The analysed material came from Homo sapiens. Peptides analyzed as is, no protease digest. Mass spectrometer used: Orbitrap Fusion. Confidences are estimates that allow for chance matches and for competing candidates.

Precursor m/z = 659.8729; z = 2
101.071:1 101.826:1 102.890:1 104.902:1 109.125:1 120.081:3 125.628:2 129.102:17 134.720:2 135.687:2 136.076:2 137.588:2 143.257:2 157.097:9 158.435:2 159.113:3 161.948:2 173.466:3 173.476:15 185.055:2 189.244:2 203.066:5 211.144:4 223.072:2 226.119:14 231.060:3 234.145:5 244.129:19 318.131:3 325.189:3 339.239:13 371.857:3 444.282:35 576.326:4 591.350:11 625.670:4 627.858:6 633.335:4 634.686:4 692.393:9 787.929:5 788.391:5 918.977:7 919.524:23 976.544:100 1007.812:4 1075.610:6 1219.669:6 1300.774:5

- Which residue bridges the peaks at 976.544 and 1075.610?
  The step is 99.066; valine (V) has residue mass 99.068 and matches it.

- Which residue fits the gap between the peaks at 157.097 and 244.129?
  gap=87.032; residue=serine (S); residue mass=87.032

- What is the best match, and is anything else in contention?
  VGSVGGAVTFPLKS
How sure: very strong

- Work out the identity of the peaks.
  - 234.145: y2
- 444.282: y4
- 591.350: y5
- 692.393: y6
- 919.524: y9
- 976.544: y10
- 1075.610: y11
- 1219.669: y13
- 157.097: b2
- 244.129: b3
- 226.119: b3-18
- 325.189: b4-18
- 129.102: a2
- 211.144: internal PL
- 339.239: internal PLK
- 120.081: imm F

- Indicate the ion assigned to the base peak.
  The peak at m/z 976.544 is the ion y10, which here means the last 10 residues (GGAVTFPLKS), charge 1+.

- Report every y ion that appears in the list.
  y2, y4, y5, y6, y9, y10, y11 and y13.

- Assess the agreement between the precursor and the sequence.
  The m/z should be 659.8719 in theory, so the error is +1.5 ppm.

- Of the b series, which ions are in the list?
  b2 and b3.